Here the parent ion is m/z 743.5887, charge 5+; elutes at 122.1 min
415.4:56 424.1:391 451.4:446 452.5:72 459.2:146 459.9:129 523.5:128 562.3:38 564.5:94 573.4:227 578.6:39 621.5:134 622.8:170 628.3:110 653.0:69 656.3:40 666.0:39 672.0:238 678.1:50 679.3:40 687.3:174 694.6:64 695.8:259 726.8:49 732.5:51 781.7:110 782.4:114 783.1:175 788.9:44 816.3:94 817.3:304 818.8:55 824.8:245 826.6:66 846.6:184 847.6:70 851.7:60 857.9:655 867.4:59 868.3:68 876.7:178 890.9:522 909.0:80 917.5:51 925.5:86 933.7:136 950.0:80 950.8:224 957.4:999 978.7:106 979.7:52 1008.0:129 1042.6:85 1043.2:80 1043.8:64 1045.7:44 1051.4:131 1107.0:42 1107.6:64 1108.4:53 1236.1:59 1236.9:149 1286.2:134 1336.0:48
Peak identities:
451.4 y1 +K(tmtpro)
564.5 y2 +I
621.5 y3 +G
846.6 y5 +PQ
917.5 y6 +A
1045.7 y7 +Q
523.5 y7(2+)
816.3 y12(2+)
851.7 y13(2+) +A
782.4 b10(2+)
876.7 b12(2+) +ST
950.0 b13(2+) +F
978.7 b14(2+) +G
1042.6 b16(2+) +GA
1107.0 b17(2+) +E
1236.1 b19(2+) +EE
732.5 y4-17
424.1 y5(2+) or a1
847.6 y5+i
Candidates, best first:
1) (tmtpro)-FMEYPHFPPLSTFGGAEEEVVQAPQGIK(tmtpro) [high, 99%]
Mods: a TMTpro tag on the N-terminus and a TMTpro tag on K28
Molecular formula: C160[13C]14H259N35[15N]4O48S
Bonds covered: 14 of 27
Protein match: LBH domain containing 1 (Lbhd1, A0A087WPA0)
Residues: 162-189
Species: Mus musculus
Order taken from the database: F1-L10, S11-T12, P24-Q25

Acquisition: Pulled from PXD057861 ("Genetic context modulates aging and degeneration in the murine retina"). Biological source: Mus musculus. The proteins were cleaved with trypsin. The instrument in this experiment was Orbitrap Eclipse; ions were fragmented by CID. Low-resolution MS/MS; allow 0.5 m/z on fragment masses.